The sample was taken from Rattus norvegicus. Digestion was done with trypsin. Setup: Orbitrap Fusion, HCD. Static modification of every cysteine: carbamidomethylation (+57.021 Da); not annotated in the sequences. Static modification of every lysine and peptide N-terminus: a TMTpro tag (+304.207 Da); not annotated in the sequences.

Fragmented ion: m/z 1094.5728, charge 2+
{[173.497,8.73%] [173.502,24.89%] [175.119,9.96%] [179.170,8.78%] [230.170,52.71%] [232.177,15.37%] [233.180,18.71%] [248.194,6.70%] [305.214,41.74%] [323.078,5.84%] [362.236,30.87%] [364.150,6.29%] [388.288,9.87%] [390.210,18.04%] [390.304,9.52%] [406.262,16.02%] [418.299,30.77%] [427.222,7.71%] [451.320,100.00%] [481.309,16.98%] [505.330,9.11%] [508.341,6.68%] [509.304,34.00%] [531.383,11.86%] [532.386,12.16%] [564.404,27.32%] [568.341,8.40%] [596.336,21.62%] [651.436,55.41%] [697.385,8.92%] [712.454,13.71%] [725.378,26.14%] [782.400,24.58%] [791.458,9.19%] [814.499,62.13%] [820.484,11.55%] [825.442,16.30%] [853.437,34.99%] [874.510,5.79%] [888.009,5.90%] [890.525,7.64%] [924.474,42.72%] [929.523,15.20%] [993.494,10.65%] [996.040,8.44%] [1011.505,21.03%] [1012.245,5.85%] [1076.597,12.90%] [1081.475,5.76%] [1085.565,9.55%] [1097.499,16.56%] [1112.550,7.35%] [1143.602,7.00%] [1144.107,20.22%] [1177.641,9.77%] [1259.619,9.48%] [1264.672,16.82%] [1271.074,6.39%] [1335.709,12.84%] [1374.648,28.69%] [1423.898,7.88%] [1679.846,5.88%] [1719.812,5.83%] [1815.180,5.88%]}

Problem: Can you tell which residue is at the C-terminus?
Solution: Lysine, written K.

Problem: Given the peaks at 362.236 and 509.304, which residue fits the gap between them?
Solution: That is a gap of 147.068, so it matches phenylalanine (F) (residue mass 147.068).

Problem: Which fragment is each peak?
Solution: whole tag at 305.21, b1 at 362.24, int(FSE) at 364.15, y1 at 451.32, a2 at 481.31, b2 at 509.30, y2 at 564.40, a3 at 568.34, b3 at 596.34, y3 at 651.44, a4 at 697.39, b4 at 725.38, b5 at 782.40, y4 at 814.50, a6 at 825.44, b6 at 853.44, b7 at 924.47, y5 at 929.52, b8-H2O at 993.49, b8 at 1011.51, y6 at 1076.60, precursor-H2O^2 at 1085.57, b9 at 1112.55, y7 at 1177.64, b10 at 1259.62, y8 at 1264.67, y9 at 1335.71, b11 at 1374.65, y13 at 1679.85, b14-H2O at 1719.81

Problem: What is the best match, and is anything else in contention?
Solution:
- GFSEGAASTFDYSLK | 0.99

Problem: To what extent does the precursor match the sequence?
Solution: Calculated m/z: 1094.5745; error: -1.6 ppm.

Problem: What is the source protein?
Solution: Vacuolar protein sorting 13 homolog C (Vps13c, A0A8I5ZMR7), residues 2377 to 2391.